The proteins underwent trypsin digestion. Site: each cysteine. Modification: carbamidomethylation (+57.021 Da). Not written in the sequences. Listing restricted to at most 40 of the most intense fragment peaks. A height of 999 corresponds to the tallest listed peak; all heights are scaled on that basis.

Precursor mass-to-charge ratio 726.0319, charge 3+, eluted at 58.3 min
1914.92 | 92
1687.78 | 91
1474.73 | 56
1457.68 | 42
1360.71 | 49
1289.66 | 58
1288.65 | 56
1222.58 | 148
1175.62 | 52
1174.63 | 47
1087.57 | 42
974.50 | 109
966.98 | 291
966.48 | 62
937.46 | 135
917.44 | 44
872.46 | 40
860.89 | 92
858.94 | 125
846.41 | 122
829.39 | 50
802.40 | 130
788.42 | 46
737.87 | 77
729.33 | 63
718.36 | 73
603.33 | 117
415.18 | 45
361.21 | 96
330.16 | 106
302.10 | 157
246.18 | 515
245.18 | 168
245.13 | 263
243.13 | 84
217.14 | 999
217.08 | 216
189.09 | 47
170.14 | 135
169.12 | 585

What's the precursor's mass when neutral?
The neutral mass is 2175.074 Da, from (m/z − 1.00728) × 3.

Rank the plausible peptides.
LMSELENANSLKQDLEDVK 99%

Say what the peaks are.
189.09: internal SE-CO, 217.08: internal SE, 217.14: a2, 243.13: internal EL, 245.13: b2, 246.18: y2, 330.16: internal SEL, 361.21: y3, 603.33: y5, 718.36: y6, 829.39: y7-NH3, 846.41: y7, 966.48: y17²⁺, 974.50: y8, 1174.63: y10, 1288.65: y11, 1289.66: y11 iso1, 1914.92: y17-NH3

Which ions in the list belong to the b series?
b2.

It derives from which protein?
Uncharacterized protein (SMACR_03465, A0A8S8ZXP4), residues 1033 to 1051.